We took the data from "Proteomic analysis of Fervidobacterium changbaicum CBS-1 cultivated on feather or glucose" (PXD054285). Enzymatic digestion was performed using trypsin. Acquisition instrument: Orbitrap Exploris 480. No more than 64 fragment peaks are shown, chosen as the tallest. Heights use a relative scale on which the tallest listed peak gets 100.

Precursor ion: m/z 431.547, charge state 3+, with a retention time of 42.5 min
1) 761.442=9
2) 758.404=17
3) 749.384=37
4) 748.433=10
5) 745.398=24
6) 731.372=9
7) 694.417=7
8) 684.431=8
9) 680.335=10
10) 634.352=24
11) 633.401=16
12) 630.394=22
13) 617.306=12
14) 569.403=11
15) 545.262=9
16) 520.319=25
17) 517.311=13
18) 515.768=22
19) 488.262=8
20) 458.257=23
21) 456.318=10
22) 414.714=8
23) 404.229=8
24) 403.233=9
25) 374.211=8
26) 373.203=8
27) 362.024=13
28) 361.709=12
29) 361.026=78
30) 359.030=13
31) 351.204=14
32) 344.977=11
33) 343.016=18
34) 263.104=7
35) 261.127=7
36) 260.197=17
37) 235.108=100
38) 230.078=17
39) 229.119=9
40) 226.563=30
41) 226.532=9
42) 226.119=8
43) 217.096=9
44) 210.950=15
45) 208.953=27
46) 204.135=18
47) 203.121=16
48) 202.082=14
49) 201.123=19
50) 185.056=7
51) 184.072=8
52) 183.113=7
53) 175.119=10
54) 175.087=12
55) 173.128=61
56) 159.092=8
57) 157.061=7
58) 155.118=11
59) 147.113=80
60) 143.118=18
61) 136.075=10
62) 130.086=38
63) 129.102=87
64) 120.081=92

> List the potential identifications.
DFDGIKEHFGK, confident

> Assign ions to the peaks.
- a2, 235.108
- immonium F, 120.081
- y1-H2O, 129.102
- y1, 147.113
- y1-NH3, 130.086
- y6, 745.398
- y8++, 458.257
- y9++, 515.768
- y2, 204.135
- y3, 351.204
- y5, 617.306
- b9++, 545.262
- y4, 488.262
- y6++, 373.203
- b2, 263.104

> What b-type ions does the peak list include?
b2 and b9.

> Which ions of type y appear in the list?
y1, y2, y3, y4, y5, y6, y8 and y9.

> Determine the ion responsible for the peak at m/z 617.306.
Ion: y5. m/z: 617.306. Corresponds to the last 5 residues (EHFGK), charge 1+.

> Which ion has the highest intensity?
m/z 235.108 corresponds to a2, i.e. the first 2 residues (DF), charge 1+, minus CO.